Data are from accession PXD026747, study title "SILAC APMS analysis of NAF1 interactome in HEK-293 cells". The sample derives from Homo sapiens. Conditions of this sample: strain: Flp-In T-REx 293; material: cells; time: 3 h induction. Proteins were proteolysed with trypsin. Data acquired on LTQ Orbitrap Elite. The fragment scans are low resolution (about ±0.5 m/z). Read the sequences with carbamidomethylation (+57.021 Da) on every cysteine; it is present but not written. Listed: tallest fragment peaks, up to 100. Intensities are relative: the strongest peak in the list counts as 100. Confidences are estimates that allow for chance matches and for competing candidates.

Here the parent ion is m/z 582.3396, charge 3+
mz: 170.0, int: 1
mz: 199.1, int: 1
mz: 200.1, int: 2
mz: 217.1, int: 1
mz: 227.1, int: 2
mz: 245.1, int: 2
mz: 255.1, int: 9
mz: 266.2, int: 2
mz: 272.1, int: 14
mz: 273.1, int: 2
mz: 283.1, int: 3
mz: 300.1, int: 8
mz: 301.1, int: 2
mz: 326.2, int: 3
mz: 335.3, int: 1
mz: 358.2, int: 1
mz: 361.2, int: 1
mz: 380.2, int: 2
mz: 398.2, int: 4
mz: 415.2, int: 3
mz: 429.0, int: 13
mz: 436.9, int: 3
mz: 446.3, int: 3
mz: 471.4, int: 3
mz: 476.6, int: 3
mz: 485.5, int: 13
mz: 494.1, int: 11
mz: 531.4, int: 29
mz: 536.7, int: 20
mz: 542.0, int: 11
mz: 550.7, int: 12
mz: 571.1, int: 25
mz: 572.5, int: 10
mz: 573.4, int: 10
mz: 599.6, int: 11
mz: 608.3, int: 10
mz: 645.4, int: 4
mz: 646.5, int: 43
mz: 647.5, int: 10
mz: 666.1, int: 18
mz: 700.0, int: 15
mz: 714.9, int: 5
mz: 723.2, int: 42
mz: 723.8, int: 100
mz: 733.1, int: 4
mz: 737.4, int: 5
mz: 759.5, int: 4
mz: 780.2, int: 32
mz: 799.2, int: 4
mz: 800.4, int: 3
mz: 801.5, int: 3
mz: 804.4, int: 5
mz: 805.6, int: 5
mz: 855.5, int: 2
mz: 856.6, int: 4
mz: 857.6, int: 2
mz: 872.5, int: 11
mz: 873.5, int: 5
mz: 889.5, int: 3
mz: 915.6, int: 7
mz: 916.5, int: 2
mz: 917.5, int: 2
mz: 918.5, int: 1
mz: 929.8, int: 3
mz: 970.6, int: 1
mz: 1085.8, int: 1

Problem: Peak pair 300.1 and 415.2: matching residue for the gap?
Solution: For a gap of 115.1, the match is aspartate (D), with residue mass 115.0.

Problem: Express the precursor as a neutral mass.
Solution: Result 1743.997 Da; calc: (m/z − 1.00728) × 3.

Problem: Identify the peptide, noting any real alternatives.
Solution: WLDLK(+4)DNPLDPVLAK(+4), confident, 99%

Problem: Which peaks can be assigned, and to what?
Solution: 272.1 is a2, 300.1 is b2, 415.2 is b3, 429.0 is y8²⁺, 494.1 is b8²⁺, 531.4 is y5, 550.7 is b9²⁺, 608.3 is b10²⁺, 646.5 is y6, 647.5 is y6 13C, 666.1 is y12²⁺, 723.8 is y13²⁺, 759.5 is y7, 780.2 is y14²⁺, 856.6 is y8, 857.6 is y8 13C, 872.5 is b7-NH3, 873.5 is b7-NH3 13C, 889.5 is b7, 970.6 is y9

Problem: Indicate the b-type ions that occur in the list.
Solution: b2, b3, b7, b8, b9 and b10.

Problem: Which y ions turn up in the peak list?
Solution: y5, y6, y7, y8, y9, y12, y13 and y14.

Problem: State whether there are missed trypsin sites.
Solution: No missed cleavages.